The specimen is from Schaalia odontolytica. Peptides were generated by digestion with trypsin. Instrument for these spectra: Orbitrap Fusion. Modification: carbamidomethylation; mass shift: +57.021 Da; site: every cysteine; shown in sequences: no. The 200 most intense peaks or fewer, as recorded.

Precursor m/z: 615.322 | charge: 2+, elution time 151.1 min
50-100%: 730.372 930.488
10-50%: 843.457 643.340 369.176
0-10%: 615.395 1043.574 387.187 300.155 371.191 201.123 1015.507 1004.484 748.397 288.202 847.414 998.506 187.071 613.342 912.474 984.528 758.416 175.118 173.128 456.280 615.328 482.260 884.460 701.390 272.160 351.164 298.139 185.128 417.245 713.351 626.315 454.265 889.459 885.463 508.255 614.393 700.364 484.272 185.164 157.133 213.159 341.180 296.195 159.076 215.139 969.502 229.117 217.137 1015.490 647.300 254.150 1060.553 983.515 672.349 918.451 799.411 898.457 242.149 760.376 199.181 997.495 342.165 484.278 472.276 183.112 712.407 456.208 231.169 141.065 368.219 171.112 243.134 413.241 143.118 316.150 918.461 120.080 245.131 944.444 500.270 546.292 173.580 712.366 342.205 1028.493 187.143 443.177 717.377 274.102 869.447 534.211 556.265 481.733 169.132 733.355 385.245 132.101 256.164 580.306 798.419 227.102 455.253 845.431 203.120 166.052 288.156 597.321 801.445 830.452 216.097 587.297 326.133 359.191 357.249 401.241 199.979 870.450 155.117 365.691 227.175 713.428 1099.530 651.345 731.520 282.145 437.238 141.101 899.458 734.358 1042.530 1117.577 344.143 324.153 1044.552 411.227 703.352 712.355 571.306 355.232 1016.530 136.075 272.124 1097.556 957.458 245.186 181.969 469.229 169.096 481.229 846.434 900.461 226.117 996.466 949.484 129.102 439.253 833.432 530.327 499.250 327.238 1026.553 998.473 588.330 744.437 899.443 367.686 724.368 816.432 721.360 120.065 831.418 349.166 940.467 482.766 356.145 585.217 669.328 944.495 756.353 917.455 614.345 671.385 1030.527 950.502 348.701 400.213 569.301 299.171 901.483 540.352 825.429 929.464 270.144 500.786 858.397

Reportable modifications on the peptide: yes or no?
The answer is no.

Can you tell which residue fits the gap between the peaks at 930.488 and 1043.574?
Delta = 113.086; match: leucine or isoleucine (L/I) (residue mass 113.084).

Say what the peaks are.
- y1 +R, 175.118
- y2 +I, 288.202
- y3 +E, 417.245
- y4 +E, 546.292
- y5 +P, 643.340
- y6 +S, 730.372
- y6++, 365.691
- y7 +I, 843.457
- y8 +S, 930.488
- y9 +L, 1043.574
- b2 +AD, 187.071
- b3 +L, 300.155
- b4 +S, 387.187
- b5 +I, 500.270
- b6 +S, 587.297
- y5-NH3, 626.315
- y6-H2O, 712.366
- y6-NH3, 713.351
- y8-H2O, 912.474
- y9-NH3, 1026.553
- b3-H2O, 282.145
- b4-H2O, 369.176
- b5-H2O, 482.260
- a2, 159.076
- a3, 272.160
- a4, 359.191
- a5, 472.276
- internal LS-CO, 173.128
- internal LS-H2O, 183.112
- internal LS, 201.123
- internal EI-CO, 215.139
- internal PE, 227.102
- internal DL, 229.117
- internal EI, 243.134
- internal SIS-H2O, 270.144
- internal SIS, 288.156
- internal DLS-H2O, 298.139
- internal DLS, 316.150
- internal PEE, 356.145
- internal LSIS, 401.241
- internal SPEE, 443.177
- internal PEEI, 469.229

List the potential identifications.
ADLSISPEEIR
Confidence in the match: confident, 99%
Other possibilities: none close

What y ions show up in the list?
y1, y2, y3, y4, y5, y6, y7, y8 and y9.